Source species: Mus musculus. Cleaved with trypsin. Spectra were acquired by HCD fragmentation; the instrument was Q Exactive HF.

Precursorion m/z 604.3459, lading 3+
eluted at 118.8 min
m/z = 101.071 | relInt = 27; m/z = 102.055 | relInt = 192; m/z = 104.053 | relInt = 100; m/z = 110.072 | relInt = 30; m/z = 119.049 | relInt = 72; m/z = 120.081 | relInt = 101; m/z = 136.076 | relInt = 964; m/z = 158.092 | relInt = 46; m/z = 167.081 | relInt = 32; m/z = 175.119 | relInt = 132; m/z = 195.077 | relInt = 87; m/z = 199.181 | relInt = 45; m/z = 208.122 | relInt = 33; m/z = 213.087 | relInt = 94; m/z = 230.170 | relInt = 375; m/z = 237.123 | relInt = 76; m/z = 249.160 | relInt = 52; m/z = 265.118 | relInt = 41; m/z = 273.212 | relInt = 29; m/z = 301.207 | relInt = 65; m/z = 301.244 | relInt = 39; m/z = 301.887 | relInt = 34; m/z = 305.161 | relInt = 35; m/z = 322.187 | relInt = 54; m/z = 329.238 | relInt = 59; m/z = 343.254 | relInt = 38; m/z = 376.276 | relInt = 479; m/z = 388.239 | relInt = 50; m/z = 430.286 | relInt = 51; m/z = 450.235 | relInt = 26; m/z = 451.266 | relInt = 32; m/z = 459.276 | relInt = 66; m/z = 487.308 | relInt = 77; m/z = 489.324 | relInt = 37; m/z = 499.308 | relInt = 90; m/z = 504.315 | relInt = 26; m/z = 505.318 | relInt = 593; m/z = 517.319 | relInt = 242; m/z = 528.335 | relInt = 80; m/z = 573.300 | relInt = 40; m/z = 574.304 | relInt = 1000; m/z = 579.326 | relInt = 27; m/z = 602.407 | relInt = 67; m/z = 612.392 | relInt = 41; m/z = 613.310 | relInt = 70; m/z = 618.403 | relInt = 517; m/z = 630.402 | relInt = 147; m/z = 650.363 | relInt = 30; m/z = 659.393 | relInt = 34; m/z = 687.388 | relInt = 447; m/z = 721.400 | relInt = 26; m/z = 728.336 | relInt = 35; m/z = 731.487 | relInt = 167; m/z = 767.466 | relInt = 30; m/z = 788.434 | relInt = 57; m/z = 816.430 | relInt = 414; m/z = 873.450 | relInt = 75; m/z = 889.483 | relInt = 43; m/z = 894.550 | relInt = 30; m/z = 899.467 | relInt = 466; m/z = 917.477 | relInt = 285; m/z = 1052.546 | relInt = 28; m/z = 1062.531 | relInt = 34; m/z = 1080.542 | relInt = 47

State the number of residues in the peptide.
It has 12 residues.

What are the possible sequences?
[TMT6plex]-ASADIETYLLEK[TMT6plex]
Estimated confidence: 99%

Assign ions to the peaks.
102.055	imm E
136.076	imm Y
230.170	intact tag
237.123	internal-TY-CO
265.118	internal-TY
273.212	a1
301.207	b1
376.276	y1
388.239	b2
459.276	b3
487.308	y2-H2O
505.318	y2
574.304	b4
618.403	y3
659.393	a5
687.388	b5
731.487	y4
788.434	a6
816.430	b6
889.483	a7
894.550	y5
899.467	b7-H2O
917.477	b7
1052.546	a8
1062.531	b8-H2O
1080.542	b8

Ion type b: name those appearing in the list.
b1, b2, b3, b4, b5, b6, b7 and b8.

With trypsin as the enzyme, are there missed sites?
Zero missed sites.

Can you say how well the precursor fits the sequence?
That is an error of +1.6 ppm, since the calculated m/z is 604.3449.